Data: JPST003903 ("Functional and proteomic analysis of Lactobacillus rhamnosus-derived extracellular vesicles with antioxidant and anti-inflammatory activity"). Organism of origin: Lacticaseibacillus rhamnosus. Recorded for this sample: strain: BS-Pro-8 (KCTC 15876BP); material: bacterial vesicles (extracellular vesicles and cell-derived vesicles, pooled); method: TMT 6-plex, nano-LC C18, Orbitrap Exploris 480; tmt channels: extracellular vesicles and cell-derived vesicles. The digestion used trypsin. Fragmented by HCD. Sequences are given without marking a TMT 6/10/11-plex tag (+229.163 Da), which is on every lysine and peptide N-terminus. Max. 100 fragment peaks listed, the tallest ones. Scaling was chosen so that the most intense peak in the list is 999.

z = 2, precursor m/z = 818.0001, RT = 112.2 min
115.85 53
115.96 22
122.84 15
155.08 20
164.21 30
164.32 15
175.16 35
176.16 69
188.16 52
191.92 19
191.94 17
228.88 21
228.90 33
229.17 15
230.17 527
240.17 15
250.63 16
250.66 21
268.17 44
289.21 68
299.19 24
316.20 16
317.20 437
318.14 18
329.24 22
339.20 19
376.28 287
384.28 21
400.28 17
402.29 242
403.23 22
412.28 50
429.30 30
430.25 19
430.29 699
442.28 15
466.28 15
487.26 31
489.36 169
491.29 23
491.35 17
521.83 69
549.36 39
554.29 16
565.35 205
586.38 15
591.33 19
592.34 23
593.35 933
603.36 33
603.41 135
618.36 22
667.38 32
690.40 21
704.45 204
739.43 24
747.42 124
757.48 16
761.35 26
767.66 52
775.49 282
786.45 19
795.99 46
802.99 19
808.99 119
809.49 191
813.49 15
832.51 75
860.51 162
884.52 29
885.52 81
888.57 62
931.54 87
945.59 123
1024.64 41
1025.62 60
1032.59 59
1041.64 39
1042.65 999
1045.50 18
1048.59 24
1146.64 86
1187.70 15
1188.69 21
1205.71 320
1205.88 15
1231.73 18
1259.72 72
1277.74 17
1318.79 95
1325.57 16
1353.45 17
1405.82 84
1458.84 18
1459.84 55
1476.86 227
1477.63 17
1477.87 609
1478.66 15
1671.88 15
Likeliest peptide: SIYPGIATNLK
Est. probability: 0.99
PTMs: only the fixed ones; Theoretical neutral mass: 1633.9809 Da; Mass error: +2.9 ppm; Matched intensity: 76%; Backbone bonds with an ion: 10 of 10; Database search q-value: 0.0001; Stretches of unproven order: none
Marked peaks: 1042.65 y8, 593.35 b3, 430.29 b2, 230.17 intact tag, 317.20 b1, 1205.71 y9, 376.28 y1, 775.49 y5, 402.29 a2, 565.35 a3, 704.45 y4, 809.49 parent-17(2+), 489.36 y2, 860.51 b6, 603.41 y3, 747.42 b5, 945.59 y7, 808.99 parent-18(2+), 1318.79 y10, 931.54 b7, 1146.64 b9, 832.51 a6, 1259.72 b10, 521.83 y8(2+), 289.21 a1, 888.57 y6, 1025.62 y8-17, 1032.59 b8, 412.28 b2-18, 268.17 internal PGI, 1024.64 y8-18, 603.36 y9(2+), 690.40 b4, 1188.69 y9-17, 155.08 internal PG, 339.20 internal PGIA, 1231.73 a10, 318.14 internal YPG, 757.48 y5-18, 554.29 internal PGIATN, 586.38 y3-17, 1187.70 y9-18